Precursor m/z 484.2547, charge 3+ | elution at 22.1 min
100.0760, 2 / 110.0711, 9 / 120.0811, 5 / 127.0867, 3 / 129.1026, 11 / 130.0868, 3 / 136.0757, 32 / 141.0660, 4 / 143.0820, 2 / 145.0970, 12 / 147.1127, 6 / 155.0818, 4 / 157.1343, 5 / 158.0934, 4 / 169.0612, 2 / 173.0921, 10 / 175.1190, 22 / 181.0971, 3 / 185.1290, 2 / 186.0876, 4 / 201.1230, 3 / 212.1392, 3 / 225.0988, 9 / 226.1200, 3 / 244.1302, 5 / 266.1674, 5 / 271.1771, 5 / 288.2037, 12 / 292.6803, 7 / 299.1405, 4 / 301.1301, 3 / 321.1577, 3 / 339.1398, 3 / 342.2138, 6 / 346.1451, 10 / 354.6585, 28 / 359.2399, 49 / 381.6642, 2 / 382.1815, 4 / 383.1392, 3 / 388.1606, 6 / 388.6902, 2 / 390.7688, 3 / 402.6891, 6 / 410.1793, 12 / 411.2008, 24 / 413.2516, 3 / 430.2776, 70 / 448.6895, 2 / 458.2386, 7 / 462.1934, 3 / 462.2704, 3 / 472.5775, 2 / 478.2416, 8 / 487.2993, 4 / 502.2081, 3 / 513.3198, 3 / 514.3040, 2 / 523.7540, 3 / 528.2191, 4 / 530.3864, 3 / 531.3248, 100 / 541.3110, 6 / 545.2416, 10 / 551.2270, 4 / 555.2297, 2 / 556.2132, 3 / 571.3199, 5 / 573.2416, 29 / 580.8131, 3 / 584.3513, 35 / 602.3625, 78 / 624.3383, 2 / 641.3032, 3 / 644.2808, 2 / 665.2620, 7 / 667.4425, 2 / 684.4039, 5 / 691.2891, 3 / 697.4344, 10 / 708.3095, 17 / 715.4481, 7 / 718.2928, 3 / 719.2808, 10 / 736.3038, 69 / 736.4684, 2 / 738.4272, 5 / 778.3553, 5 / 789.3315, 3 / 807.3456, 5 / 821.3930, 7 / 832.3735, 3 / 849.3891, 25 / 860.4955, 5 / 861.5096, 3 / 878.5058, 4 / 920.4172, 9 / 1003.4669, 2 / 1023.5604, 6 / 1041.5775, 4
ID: ANSHYYIATAAIR
Confidence: 0.99
Modified residues: none; Chemical formula: C65H99N19O19; Theoretical neutral mass: 1449.7365 Da; Mass error: +4.0 ppm; Cleavages seen: 10 of 12; Source protein: Tetratricopeptide TPR_1 repeat-containing protein (Celly_2286, F0RGB5); Position in protein: 55-67; Order not shown by the fragments: A1-N2, S3-H4
Annotation: 175.12 y1, 288.20 y2, 359.24 y3, 430.28 y4, 531.32 y5, 266.17 y5 2+, 602.36 y6, 715.45 y7, 878.51 y8, 1041.58 y9, 186.09 b2, 410.18 b4, 573.24 b5, 736.30 b6, 849.39 b7, 920.42 b8, 271.18 y2-NH3, 342.21 y3-NH3, 413.25 y4-NH3, 513.32 y5-H2O, 514.30 y5-NH3, 584.35 y6-H2O, 292.68 y6-H2O 2+, 697.43 y7-H2O, 860.50 y8-H2O, 1023.56 y9-H2O, 580.81 y10-H2O 2+, 169.06 b2-NH3, 555.23 b5-H2O, 556.21 b5-NH3, 718.29 b6-H2O, 719.28 b6-NH3, 1003.47 b9-H2O, 158.09 a2, 382.18 a4, 708.31 a6, 821.39 a7, 143.08 int. AA, 145.10 int. AT-CO, 155.08 int. AT-H2O, 157.13 int. IA-CO, 173.09 int. AT, 185.13 int. IA, 225.10 int. SH, 226.12 int. ATA-H2O, 244.13 int. ATA, 301.13 int. HY, 339.14 int. NSH, 388.16 int. SHY, 502.21 int. NSHY, 551.23 int. SHYY, 110.07 Imm-H, 136.08 Imm-Y

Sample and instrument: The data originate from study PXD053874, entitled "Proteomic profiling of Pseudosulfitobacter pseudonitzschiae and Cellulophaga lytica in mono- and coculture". Species listed for the study: Cellulophaga lytica and Pseudosulfitobacter pseudonitzschiae. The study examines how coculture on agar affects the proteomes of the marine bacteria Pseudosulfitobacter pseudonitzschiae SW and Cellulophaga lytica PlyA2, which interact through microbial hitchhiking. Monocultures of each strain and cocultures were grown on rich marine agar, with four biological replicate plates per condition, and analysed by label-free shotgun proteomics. Sample details: material: cells from agar colonies; medium: RMAR agar (1.2% agar). Digested with trypsin. Fragmentation: HCD; instrument: Orbitrap Exploris 480.